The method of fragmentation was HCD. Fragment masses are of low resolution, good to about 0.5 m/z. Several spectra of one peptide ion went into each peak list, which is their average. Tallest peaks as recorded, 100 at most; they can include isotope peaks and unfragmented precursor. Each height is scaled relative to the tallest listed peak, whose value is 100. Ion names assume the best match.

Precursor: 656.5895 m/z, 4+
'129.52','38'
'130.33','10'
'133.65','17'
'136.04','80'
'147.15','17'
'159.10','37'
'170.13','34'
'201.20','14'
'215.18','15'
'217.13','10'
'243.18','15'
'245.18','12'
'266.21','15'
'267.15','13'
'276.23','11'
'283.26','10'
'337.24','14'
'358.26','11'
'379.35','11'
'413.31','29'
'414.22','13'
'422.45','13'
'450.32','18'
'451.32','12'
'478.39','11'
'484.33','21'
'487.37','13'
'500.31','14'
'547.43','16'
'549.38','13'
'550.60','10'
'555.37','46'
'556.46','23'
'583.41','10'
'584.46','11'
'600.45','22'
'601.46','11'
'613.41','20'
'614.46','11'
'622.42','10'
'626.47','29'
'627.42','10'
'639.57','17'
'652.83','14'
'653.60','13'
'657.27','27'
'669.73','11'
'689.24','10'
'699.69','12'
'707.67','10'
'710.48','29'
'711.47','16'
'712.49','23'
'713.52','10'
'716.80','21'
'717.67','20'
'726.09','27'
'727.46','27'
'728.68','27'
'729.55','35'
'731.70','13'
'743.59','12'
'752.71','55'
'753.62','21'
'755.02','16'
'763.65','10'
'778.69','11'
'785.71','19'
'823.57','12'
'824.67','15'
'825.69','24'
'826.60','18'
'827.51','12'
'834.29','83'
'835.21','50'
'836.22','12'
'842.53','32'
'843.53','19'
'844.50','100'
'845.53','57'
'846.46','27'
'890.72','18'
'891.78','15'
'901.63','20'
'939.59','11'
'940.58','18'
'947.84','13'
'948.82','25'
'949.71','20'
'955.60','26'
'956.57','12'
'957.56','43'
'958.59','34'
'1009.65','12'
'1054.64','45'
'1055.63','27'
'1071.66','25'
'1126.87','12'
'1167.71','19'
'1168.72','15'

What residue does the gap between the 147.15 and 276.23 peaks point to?
The separation is 129.08, consistent with glutamate (E) at residue mass 129.04.

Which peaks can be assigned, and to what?
m/z 147.15: y1 +K
m/z 276.23: y2 +E
m/z 413.31: y3 +H
m/z 484.33: y4 +A
m/z 555.37: y5 +A
m/z 626.47: y6 +A
m/z 727.46: y7 +T
m/z 842.53: y8 +D
m/z 955.60: y9 +I
m/z 1054.64: y10 +V
m/z 1167.71: y11 +I
m/z 752.71: y15(2+)
m/z 834.29: y16(2+) +Y
m/z 890.72: y17(2+) +I
m/z 129.52: b2(2+) +KQ
m/z 358.26: b3 +T
m/z 487.37: b4 +E
m/z 600.45: b5 +L
m/z 844.50: b7 +ED
m/z 957.56: b8 +I
m/z 785.71: b14(2+)
m/z 710.48: y7-17
m/z 583.41: b5-17
m/z 136.04: immonium Y
m/z 601.46: b5 13C
m/z 627.42: y6 13C
m/z 843.53: y8 13C
m/z 845.53: b7 13C
m/z 956.57: y9 13C
m/z 1055.63: y10 13C
m/z 1168.72: y11 13C

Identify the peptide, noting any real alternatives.
KQTELEDIYAGAHIVIDTAAAHEK (confidence 99%)

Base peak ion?
The ion b7 gives the peak at m/z 844.50; it corresponds to the first 7 residues (KQTELED), charge 1+.

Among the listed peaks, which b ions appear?
b2, b3, b4, b5, b7, b8 and b14.

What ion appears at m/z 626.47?
The peak at m/z 626.47 belongs to y6, i.e. the last 6 residues (AAAHEK), charge 1+.